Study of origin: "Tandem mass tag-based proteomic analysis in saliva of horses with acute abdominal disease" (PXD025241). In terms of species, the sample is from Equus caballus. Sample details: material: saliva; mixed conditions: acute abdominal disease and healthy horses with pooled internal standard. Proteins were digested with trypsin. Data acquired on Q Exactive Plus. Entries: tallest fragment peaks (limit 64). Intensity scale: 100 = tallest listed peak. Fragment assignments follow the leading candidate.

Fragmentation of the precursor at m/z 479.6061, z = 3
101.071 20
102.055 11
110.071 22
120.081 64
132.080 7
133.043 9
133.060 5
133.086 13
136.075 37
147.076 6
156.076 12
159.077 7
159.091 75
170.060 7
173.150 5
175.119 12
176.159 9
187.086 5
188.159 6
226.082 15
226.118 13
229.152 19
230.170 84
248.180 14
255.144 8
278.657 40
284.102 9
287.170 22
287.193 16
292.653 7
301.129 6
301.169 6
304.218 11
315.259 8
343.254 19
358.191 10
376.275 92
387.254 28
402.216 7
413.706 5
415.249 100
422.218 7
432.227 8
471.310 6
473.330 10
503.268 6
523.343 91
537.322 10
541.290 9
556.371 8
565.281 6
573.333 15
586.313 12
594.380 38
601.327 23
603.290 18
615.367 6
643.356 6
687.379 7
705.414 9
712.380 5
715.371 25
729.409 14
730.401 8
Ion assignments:
376.275,y1 +K[TMT6plex]
523.343,y2 +F
594.380,y3 +A
287.193,b1 +[TMT6plex]-G
415.249,b2 +Q
601.327,b3 +W
715.371,b4 +N
705.414,y4-17
503.268,y6-17^2+
387.254,a2
573.333,a3
687.379,a4
301.129,internal WN
101.071,immonium Q
120.081,immonium F
159.091,immonium W
230.170,tag ion
Candidates, best first: {"[TMT6plex]-GQWNQAFK[TMT6plex]": "99%"}
Molecular formula: C61[13C]8H103N15[15N]2O16
Share of listed intensity explained: 57%
From protein: Polymeric immunoglobulin receptor (PIGR, A0A9L0T780)
Protein positions: 388-395
Precursor neutral mass: 1435.796 Da
Residues whose order the peaks leave open: none